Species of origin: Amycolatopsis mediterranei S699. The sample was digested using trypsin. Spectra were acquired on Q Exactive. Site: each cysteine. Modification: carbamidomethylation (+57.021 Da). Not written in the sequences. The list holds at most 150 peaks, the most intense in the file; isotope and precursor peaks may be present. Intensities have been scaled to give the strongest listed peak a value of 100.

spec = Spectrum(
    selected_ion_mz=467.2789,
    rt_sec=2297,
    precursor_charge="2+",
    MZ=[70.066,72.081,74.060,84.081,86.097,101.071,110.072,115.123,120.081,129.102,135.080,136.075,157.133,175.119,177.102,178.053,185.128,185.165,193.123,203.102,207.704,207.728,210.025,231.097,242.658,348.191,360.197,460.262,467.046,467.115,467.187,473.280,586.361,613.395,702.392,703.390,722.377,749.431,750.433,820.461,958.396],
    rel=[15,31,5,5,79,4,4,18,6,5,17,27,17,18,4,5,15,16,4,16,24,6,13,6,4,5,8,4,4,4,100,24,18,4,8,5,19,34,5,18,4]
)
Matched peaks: y1 = 175.119, y3 = 360.197, y4 = 473.280, y5 = 586.361, y6 = 749.431, y7 = 820.461, b2 = 185.128, b3 = 348.191, a2 = 157.133, immonium L/I = 86.097, immonium Q = 101.071, immonium Y = 136.075, y6 iso1 = 750.433
ID: IAYLLGQR (99%)
PTMs: none
Formula: C43H72N12O11
Theoretical neutral mass: 932.5444 Da
Intensity explained: 43%
Bond coverage: 6 of 7
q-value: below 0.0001
Neutral mass: 932.543 Da
Order not shown by the fragments: G6-Q7